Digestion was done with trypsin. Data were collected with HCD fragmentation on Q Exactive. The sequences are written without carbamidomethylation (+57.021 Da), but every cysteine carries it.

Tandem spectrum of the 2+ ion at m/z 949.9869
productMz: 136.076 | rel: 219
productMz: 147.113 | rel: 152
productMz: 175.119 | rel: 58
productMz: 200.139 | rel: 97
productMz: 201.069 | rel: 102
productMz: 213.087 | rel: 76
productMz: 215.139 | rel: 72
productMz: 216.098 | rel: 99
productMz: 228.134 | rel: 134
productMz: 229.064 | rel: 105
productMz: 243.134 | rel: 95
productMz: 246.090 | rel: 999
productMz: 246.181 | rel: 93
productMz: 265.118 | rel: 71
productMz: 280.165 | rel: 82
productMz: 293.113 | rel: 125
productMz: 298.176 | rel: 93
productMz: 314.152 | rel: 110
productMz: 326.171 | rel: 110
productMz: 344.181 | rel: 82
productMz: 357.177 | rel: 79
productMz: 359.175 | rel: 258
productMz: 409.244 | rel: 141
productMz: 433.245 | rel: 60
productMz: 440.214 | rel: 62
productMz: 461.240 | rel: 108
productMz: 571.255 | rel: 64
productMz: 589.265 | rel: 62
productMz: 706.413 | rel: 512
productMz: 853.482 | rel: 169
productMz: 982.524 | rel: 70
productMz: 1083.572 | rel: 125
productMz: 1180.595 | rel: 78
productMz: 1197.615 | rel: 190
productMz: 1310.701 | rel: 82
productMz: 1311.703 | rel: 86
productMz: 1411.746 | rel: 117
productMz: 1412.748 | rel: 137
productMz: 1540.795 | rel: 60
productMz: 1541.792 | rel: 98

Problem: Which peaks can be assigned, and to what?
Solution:
246.090,b2
706.413,y6
359.175,b3
136.076,immonium Y
1197.615,y10
853.482,y7
147.113,y1
409.244,y3
1412.748,y12 M+1
228.134,internal-NI
1083.572,y9
1411.746,y12
326.171,internal-IET-H2O
461.240,internal-PSLY
229.064,b2-NH3
216.098,internal-NT
1541.792,y13 M+1
200.139,internal-NI-CO
243.134,internal-IE
246.181,y2
298.176,internal-PSL
1311.703,y11 M+1
1310.701,y11
344.181,internal-IET
280.165,internal-PSL-H2O
357.177,internal-NIE
1180.595,y10-NH3
215.139,internal-TL
982.524,y8
571.255,b5-H2O
589.265,b5
1540.795,y13

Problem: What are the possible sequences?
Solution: MNIETLNTEFPSLYVK
Estimated confidence: secure, 99%

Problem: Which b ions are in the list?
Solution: b2, b3 and b5.

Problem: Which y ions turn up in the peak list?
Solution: y1, y2, y3, y6, y7, y8, y9, y10, y11, y12 and y13.